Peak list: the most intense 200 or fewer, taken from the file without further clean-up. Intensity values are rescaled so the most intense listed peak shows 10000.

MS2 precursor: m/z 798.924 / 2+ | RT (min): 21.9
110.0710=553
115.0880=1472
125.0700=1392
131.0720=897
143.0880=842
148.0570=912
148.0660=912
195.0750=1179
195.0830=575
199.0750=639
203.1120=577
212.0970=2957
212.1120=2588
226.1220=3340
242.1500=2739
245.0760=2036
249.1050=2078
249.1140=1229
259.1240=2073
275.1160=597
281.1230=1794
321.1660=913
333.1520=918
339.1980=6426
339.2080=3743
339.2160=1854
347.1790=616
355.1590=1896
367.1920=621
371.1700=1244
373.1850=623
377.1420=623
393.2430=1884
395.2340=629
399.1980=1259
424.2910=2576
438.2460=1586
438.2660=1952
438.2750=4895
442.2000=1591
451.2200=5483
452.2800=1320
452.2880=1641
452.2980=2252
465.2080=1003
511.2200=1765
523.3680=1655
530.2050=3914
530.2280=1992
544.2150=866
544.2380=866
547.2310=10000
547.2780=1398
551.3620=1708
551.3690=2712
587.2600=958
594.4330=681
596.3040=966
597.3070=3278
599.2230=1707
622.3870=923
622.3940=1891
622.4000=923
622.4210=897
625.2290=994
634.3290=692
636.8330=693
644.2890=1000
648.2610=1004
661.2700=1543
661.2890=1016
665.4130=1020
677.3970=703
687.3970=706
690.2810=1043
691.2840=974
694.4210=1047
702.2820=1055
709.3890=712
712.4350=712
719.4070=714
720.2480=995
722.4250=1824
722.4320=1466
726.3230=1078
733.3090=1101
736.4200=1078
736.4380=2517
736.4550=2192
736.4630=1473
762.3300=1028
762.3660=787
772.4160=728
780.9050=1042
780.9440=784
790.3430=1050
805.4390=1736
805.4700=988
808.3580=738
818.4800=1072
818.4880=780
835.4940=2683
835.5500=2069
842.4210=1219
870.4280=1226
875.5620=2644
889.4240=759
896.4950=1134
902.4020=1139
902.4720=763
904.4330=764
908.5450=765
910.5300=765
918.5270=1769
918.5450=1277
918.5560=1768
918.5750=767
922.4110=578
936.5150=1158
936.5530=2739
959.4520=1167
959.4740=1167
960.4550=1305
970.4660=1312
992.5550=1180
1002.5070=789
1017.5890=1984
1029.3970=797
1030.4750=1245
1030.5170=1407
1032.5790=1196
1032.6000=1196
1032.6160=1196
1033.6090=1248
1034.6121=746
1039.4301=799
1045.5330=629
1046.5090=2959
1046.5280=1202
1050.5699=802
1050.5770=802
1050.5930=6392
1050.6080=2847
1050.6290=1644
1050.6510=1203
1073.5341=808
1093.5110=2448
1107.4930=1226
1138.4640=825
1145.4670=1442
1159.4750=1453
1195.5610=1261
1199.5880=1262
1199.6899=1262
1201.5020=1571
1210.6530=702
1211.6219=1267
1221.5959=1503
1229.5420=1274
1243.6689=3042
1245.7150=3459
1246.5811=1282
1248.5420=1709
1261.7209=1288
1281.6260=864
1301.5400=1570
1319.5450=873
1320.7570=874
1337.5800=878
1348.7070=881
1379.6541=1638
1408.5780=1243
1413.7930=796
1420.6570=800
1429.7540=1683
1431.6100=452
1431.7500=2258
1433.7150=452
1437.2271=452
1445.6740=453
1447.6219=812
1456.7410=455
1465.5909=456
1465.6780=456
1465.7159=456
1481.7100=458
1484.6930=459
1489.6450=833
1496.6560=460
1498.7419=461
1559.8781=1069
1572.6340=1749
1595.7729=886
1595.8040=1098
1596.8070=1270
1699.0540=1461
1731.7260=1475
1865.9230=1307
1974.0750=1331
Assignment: IPQLVANVTNPNSTE
Reliability: 99%
Not ruled out: n/a
Formula: C68H113N19O25
Cleavages seen: 11 of 14
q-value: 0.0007
Protein: Importin subunit beta-1 (KPNB1, Q14974)
Species: Homo sapiens
Measured neutral mass: 1595.833 Da
Residues the ladder does not order: I1-Q3, P11-N12
Annotated peaks: y1 148.06, y2 249.11, b3 339.20, internal PQL 339.21, a4 424.29, internal PQLV 438.28, b4 452.29, a5 523.37, y5-NH3 530.21, y5 547.23, b5 551.36, b6 622.39, y6 661.27, b7-NH3 719.41, b7 736.44, y7 762.33, b8-NH3 818.48, b8 835.49, b9-H2O 918.55, b9 936.55, b10-H2O 1032.58, b10-NH3 1033.61, b10-NH3 13C 1034.61, y10 1046.51, b10 1050.59, b12-H2O 1243.67, b12 1261.72, b13 1348.71, b14-H2O 1431.75, y14-H2O 1465.72, p 1596.81

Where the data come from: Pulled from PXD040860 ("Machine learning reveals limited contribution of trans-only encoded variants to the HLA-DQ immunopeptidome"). Species sampled: Homo sapiens. Sample conditions: run type: fraction series; strain: IHW09060; material: HLA-homozygous B lymphoblastoid cells; medium: RPMI with 15% fetal bovine serum and sodium pyruvate; extract: HLA-DQ-bound peptides (SPVL3 antibody affinity eluate); fraction: RP-HPLC fraction 21. The analysis was done without digesting the sample with a protease. The experiment used TripleTOF 5600 as its mass spectrometer.